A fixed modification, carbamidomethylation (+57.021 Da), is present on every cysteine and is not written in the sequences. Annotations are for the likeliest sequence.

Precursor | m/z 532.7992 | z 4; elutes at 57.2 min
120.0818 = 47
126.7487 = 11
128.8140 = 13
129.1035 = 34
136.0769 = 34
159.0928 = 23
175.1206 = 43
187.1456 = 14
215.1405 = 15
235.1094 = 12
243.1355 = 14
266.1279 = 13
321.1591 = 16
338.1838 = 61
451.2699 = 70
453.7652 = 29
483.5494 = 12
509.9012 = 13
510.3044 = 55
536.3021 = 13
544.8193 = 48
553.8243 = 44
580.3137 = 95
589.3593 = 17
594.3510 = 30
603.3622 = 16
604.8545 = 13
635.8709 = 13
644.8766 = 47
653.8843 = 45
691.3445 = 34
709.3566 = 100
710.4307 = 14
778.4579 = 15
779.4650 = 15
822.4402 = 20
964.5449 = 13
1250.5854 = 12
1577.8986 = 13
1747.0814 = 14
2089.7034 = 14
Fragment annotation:
- imm(Y), 136.08
- y1, 175.12
- internal TL-CO, 187.15
- internal TL, 215.14
- internal LE, 243.14
- internal HQ, 266.13
- y2-NH3, 321.16
- y2, 338.18
- y3, 451.27
- b8++, 453.77
- b9++, 510.30
- b10-H2O++, 544.82
- b10++, 553.82
- y4, 580.31
- b11-H2O++, 594.35
- b11++, 603.36
- b12-H2O++, 644.88
- b12++, 653.88
- y5-H2O, 691.34
- y5, 709.36
- b13++, 710.43
- b7, 778.46
- b7 isotope, 779.47
- y6, 822.44
First choice: KGKDVIHQLSVTLEELYR
Confidence: 0.99
PTMs: none
Elemental formula: C95H158N26O29
Theoretical neutral mass: 2127.1688 Da
Error: -0.5 ppm
Explained intensity: 76%
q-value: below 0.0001
Protein: DnaJ homolog subfamily A member 1 (LOC113500490, A0A7E5W8U8)
Protein positions: 109-126
Taxon: Trichoplusia ni
Neutral mass: 2127.168 Da
Residues whose order the peaks leave open: K1-H7

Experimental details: The sample was sourced from Trichoplusia ni. Sample conditions: strain: High Five cells; material: purified recombinant human UBR4/KCMF1/CALM1 complex with copurified insect proteins; extract: HisTrap affinity and size-exclusion purification. The digesting enzyme was trypsin. Mass spectrometer: Orbitrap Exploris 480. Fragmentation method: HCD.